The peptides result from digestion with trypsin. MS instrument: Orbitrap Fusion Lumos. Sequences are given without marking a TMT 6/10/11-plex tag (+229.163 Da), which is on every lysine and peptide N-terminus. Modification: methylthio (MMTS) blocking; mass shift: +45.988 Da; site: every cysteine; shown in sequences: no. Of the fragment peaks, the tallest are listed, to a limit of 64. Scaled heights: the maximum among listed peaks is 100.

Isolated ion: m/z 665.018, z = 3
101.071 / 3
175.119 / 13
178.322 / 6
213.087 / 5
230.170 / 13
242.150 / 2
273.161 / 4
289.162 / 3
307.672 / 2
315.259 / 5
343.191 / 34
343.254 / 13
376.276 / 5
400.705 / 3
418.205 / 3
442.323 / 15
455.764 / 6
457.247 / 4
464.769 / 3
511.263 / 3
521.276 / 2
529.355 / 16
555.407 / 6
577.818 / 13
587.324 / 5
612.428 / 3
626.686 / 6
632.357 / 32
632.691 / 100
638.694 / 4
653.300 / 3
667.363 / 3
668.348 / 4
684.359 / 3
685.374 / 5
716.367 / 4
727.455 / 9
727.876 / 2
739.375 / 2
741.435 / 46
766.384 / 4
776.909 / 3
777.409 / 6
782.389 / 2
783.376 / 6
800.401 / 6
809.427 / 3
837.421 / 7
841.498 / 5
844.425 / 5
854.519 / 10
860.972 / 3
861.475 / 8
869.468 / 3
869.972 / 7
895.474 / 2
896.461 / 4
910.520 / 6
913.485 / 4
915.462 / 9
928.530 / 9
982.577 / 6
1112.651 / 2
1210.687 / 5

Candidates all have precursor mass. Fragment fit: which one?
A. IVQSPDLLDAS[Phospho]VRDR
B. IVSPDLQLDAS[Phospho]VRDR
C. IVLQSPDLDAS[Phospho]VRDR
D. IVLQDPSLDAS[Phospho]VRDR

B, namely IVSPDLQLDAS[Phospho]VRDR. Matching b and y ions: 6 for A, 9 for B, 7 for C and 7 for D.

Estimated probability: 99%
Fragment annotation: 175.119 y1, 273.161 y4 2+, 343.254 b1, 442.323 b2, 529.355 b3, 741.435 b5, 854.519 b6, 982.577 b7, 1210.687 b9, 307.672 y5-H3PO4 2+, 685.374 y6-H3PO4, 343.191 y6-H3PO4 2+, 800.401 y7-H3PO4, 400.705 y7-H3PO4 2+, 913.485 y8-H3PO4, 457.247 y8-H3PO4 2+, 521.276 y9-H3PO4 2+, 577.818 y10-H3PO4 2+, 776.909 y14-H3PO4 2+, 860.972 b14-H3PO4 2+, 315.259 a1, 632.357 parent-H3PO4 3+, 213.087 internal PD, 242.150 internal LQ, 101.071 imm Q, 230.170 intact tag